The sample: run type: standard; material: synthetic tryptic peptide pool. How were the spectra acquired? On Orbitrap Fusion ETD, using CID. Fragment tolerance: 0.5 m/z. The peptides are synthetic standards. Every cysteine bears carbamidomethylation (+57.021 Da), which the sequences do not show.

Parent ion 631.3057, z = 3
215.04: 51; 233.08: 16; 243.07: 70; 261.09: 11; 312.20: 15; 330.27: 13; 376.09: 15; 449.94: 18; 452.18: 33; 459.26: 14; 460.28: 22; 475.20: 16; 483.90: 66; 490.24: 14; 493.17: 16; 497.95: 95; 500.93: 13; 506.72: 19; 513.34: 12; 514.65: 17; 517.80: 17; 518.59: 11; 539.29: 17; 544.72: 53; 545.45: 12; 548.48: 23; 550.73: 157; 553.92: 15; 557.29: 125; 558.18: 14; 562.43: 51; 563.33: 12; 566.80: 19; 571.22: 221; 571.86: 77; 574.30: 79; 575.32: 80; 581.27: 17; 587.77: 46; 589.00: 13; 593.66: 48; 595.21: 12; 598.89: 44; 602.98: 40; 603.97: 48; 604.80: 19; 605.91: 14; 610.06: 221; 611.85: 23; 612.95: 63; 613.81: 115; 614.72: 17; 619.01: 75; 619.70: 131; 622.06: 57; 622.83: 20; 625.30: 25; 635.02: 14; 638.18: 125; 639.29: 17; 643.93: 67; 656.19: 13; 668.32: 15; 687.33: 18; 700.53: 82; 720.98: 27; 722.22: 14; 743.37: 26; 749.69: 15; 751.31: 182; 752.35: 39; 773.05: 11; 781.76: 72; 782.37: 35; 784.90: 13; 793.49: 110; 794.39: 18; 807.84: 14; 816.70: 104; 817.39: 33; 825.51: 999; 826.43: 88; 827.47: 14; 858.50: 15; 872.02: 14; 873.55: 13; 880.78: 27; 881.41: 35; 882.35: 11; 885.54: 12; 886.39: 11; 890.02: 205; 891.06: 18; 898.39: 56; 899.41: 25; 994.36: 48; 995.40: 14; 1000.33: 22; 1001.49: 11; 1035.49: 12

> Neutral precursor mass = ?
Mass (neutral) 1890.895 Da, computed as (m/z − 1.00728) × 3.

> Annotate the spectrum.
452.18  y4
638.18  y6 +GE
751.31  y7 +I
898.39  y8 +F
575.32  y10^2 +NH
643.93  y11^2 +H
700.53  y12^2 +L
781.76  y13^2 +Y
825.51  y14^2 +S
550.73  y14^3
890.02  y15^2 +E
243.07  b2 +IE
743.37  b6
994.36  b8 +NH
497.95  b8^2
571.22  b9^2 +F
720.98  b12^2 +IGE
215.04  a2
816.70  y14-H2O^2 or y14-NH3^2
639.29  y6 iso1
752.35  y7 iso1
899.41  y8 iso1
995.40  b8 iso1

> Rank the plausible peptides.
{"IESYLHNHFIGEGM(ox)TK": "99%"}